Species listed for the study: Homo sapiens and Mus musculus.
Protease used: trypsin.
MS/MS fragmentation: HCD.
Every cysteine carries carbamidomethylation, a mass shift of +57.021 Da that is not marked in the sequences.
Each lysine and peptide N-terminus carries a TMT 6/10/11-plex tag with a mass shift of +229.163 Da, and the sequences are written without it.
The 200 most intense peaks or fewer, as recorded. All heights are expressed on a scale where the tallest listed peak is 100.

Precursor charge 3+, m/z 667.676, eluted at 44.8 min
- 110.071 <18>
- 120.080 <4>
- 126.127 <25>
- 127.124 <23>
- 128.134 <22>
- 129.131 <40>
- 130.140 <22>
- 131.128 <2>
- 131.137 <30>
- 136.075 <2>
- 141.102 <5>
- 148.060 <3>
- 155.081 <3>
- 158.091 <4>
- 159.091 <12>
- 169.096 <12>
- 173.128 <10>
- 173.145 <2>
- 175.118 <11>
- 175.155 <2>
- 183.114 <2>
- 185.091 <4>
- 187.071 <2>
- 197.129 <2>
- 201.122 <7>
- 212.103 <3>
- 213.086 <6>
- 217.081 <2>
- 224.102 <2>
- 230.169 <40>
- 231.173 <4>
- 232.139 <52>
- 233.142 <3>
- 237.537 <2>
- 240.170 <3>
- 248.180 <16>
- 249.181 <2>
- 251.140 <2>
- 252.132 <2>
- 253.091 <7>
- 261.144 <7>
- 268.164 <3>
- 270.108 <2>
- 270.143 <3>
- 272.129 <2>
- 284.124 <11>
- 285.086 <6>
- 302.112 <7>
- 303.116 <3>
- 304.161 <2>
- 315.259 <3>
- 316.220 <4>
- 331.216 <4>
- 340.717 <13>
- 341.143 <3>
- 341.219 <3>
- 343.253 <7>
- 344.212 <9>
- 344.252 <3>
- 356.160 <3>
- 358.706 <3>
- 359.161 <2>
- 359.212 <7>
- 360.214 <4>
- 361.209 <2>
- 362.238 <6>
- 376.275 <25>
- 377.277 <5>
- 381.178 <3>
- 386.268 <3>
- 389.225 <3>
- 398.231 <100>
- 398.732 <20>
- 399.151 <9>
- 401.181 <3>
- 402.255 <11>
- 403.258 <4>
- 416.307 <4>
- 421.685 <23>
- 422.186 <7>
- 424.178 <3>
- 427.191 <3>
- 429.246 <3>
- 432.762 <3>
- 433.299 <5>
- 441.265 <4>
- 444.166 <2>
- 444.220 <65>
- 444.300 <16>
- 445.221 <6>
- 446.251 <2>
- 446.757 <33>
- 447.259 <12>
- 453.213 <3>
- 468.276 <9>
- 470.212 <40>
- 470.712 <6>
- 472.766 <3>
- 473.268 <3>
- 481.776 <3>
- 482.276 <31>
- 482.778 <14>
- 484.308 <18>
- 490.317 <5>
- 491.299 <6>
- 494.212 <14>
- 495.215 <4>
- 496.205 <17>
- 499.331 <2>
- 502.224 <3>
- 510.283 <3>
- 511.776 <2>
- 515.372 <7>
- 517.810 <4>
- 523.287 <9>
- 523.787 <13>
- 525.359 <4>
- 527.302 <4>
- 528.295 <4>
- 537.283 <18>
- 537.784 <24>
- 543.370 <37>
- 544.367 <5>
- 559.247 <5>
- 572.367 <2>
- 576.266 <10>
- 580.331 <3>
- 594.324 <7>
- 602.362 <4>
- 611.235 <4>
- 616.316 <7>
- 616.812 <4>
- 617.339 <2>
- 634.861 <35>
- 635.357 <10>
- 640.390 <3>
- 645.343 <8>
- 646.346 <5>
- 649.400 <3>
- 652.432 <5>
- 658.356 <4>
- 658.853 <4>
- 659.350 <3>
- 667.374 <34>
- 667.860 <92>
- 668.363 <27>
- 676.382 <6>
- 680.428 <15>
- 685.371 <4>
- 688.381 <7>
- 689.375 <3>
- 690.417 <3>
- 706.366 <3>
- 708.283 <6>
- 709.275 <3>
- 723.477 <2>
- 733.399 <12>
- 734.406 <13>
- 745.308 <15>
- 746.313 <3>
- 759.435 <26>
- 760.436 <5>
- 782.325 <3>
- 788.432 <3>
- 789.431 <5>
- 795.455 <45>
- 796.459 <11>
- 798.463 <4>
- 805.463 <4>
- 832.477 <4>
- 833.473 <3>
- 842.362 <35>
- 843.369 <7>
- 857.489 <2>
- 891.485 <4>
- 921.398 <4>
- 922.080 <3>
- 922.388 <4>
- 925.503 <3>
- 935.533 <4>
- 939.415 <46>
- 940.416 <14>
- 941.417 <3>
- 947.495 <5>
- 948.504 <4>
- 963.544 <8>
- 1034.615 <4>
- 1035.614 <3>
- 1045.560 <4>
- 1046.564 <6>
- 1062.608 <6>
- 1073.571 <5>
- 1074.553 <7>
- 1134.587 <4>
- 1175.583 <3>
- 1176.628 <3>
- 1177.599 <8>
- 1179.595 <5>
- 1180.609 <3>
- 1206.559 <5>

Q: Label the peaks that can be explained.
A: 175.118 = y1, 232.139 = y2, 444.220 = y4, 559.247 = y5, 745.308 = y7, 842.362 = y8, 421.685 = y8^2, 939.415 = y9, 470.212 = y9^2, 343.253 = b1, 444.300 = b2, 543.370 = b3, 680.428 = b4, 340.717 = b4^2, 795.455 = b5, 398.231 = b5^2, 446.757 = b6^2, 963.544 = b7, 482.276 = b7^2, 1062.608 = b8, 580.331 = b9^2, 158.091 = y1-17, 427.191 = y4-17, 921.398 = y9-18, 922.388 = y9-17, 525.359 = b3-18, 389.225 = b5-18^2, 315.259 = a1, 416.307 = a2, 515.372 = a3, 652.432 = a4, 1034.615 = a8, 141.102 = internal-PA-28, 155.081 = internal-PG, 169.096 = internal-PA, 173.128 = internal-TV-28, 183.114 = internal-TV-18, 185.091 = internal-DP-28, 187.071 = internal-GE, 197.129 = internal-VP, 201.122 = internal-TV, 213.086 = internal-DP, 252.132 = internal-PPG, 253.091 = internal-HD, 268.164 = internal-PAV, 270.108 = internal-PDG, 284.124 = internal-DPA, 381.178 = internal-PPGE, 399.151 = internal-PGED, 496.205 = internal-PPGED, 110.071 = imm. H, 230.169 = tag ion, 126.127 = reporter, 127.124 = reporter, 128.134 = reporter, 129.131 = reporter, 130.140 = reporter, 131.137 = reporter, 231.173 = tag ion iso1, 233.142 = y2 iso1, 341.219 = b4^2 iso1, 398.732 = b5^2 iso1, 422.186 = y8^2 iso1, 445.221 = y4 iso1, 447.259 = b6^2 iso1, 470.712 = y9^2 iso1, 482.778 = b7^2 iso1, 746.313 = y7 iso1, 796.459 = b5 iso1, 843.369 = y8 iso1, 940.416 = y9 iso1, 941.417 = y9 iso2, 1035.614 = a8 iso1

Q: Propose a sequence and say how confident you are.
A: ITVHDPAVPPGEDPDGR (0.99)

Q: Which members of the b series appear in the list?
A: b1, b2, b3, b4, b5, b6, b7, b8 and b9.